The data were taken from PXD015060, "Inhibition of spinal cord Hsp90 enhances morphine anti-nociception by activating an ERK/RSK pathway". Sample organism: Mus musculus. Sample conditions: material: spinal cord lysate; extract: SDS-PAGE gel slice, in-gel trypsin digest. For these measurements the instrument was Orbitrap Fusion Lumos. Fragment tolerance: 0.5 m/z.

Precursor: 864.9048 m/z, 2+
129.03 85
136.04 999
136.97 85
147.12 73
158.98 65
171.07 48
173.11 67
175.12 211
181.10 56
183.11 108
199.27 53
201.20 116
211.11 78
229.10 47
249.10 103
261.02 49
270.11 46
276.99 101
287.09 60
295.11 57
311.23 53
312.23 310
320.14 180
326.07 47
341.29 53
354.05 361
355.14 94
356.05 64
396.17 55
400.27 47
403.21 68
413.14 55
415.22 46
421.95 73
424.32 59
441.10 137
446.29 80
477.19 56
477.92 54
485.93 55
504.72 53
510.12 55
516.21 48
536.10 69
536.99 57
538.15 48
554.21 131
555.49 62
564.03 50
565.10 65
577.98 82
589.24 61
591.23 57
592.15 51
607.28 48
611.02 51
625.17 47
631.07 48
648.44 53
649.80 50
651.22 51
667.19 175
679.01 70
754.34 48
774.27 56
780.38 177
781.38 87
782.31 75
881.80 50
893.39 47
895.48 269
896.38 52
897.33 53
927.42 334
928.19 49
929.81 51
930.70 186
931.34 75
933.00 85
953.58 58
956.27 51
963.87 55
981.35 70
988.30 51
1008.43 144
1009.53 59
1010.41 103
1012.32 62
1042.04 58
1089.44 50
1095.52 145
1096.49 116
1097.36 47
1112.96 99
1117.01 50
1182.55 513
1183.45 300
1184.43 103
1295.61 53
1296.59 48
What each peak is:
136.04	Imm-Y
173.11	b2-H3PO4
175.12	y1
295.11	y2-NH3
312.23	y2
441.10	y3
536.10	b5-H3PO4
554.21	y4
667.19	y5
780.38	y6
781.38	y6 13C
895.48	y7
896.38	y7 13C
931.34	b8-H2O
1008.43	y8
1009.53	y8 13C
1095.52	y9
1096.49	y9 13C
1182.55	y10
1183.45	y10 13C
1295.61	y11
1296.59	y11 13C
ID: S[+79.9663]CYLSSLDLLLEHR
Match confidence: 0.98
Alternative assignments: none
PTMs: phosphorylation on S1
Theoretical neutral mass: 1727.7954 Da
Backbone bonds with an ion: 11 of 13
Precursor neutral mass: 1727.795 Da